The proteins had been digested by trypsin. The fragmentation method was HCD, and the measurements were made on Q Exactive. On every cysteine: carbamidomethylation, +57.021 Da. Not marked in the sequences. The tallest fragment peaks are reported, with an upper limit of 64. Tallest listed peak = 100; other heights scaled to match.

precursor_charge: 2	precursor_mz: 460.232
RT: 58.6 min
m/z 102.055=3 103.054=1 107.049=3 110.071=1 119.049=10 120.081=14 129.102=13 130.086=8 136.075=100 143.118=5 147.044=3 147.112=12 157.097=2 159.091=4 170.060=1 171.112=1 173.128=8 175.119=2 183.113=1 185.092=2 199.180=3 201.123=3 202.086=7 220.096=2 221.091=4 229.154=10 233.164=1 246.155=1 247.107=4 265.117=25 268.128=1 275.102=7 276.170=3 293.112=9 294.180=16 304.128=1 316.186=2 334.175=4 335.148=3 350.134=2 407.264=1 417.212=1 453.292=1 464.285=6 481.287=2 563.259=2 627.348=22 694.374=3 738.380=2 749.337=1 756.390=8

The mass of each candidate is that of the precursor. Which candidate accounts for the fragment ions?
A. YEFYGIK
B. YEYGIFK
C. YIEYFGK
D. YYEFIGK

B

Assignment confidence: 0.99
Fragment matches: 102.055 (imm E); 120.081 (imm F); 129.102 (y(1)-H2O); 130.086 (y(1)-NH3); 136.075 (imm Y); 143.118 (internal GI-CO); 147.112 (y(1)); 171.112 (internal GI); 221.091 (internal YG); 265.117 (a(2)); 275.102 (b(2)-H2O); 276.170 (y(2)-H2O); 293.112 (b(2)); 294.180 (y(2)); 334.175 (internal YGI); 350.134 (internal EYG); 407.264 (y(3)); 464.285 (y(4)); 627.348 (y(5)); 738.380 (y(6)-H2O); 756.390 (y(6))